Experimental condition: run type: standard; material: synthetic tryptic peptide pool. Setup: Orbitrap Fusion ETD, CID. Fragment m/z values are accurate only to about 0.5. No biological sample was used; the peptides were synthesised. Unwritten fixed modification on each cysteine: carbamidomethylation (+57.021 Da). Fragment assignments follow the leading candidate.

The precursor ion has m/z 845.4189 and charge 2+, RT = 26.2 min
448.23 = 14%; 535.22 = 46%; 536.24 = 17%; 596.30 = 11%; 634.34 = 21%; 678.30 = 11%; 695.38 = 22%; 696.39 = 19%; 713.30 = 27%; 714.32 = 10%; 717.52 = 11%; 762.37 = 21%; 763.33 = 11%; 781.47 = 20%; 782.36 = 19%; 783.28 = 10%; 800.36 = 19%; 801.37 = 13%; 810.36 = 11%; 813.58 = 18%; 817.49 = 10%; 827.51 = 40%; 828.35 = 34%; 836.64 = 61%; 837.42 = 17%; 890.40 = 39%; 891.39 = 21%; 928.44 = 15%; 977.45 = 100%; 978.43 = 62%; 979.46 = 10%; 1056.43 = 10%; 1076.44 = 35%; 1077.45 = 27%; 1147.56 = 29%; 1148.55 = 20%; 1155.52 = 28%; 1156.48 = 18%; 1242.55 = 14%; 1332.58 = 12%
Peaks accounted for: [(448.23, "y3 +SWR"), (535.22, "y4 +S"), (634.34, "y5 +V"), (762.37, "y6 +Q"), (890.40, "y8 +GA"), (977.45, "y9 +S"), (1076.44, "y10 +V"), (1147.56, "y11 +A"), (1332.58, "y13 +GQ"), (717.52, "y14²⁺ +T"), (781.47, "y15²⁺ +Q"), (810.36, "y16²⁺ +G"), (713.30, "b8"), (800.36, "b9 +S"), (928.44, "b11 +GA"), (1056.43, "b12 +Q"), (1155.52, "b13 +V"), (1242.55, "b14 +S"), (596.30, "b7-H2O"), (695.38, "b8-H2O"), (836.64, "precursor-H2O²⁺"), (536.24, "y4 13C"), (714.32, "b8 13C"), (763.33, "y6 13C"), (891.39, "y8 13C"), (978.43, "y9 13C"), (1077.45, "y10 13C"), (1148.55, "y11 13C"), (1156.48, "b13 13C")]
Suggested sequence: AGQTGQAVSGAQVSSWR [0.99]
Modified residues: none; Calculated mass: 1688.8230 Da; Precursor error: +0.1 ppm; Matched intensity: 79%; Backbone bonds with an ion: 12 of 16; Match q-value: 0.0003; Order not fixed by the main ion series: G5-Q6, G10-A11, S15-R17